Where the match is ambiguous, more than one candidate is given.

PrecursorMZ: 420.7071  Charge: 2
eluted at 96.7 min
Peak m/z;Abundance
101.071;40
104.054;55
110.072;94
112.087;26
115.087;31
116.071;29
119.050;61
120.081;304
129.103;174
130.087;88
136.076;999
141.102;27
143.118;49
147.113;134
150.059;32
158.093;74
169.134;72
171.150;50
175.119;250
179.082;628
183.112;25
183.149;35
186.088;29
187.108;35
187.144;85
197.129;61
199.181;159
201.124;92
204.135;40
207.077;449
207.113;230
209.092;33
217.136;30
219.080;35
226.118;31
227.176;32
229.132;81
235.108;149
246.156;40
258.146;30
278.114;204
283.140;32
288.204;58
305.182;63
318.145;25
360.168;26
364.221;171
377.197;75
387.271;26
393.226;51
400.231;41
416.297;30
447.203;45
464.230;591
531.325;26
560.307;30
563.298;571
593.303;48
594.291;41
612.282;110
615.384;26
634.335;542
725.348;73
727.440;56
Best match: (carb)-YAVSMAR (very strong, 99%)
Mods: carbamylation on the N-terminus | Molecular formula: C35H57N11O11S | Precursor error: +4.4 ppm | Bond coverage: 6 of 6 | Protein match: Plastin-3 (PLS3, P13797) | Taxon: Homo sapiens
Ion assignments:
m/z 104.054: Imm-M
m/z 112.087: Imm-R-NH3
m/z 136.076: Imm-Y
m/z 158.093: y1-NH3
m/z 175.119: y1
m/z 179.082: a1
m/z 187.108: internal VS
m/z 207.077: b1
m/z 219.080: internal SM
m/z 229.132: y2-NH3
m/z 246.156: y2
m/z 258.146: internal AVS
m/z 278.114: b2
m/z 360.168: y3-NH3
m/z 377.197: y3
m/z 447.203: y4-NH3
m/z 464.230: y4
m/z 563.298: y5
m/z 634.335: y6

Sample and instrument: Source organism: Homo sapiens. Experimental condition: material: cell line; strain: IGROV1CP. The sample was digested using trypsin. The experiment used HCD for fragmentation.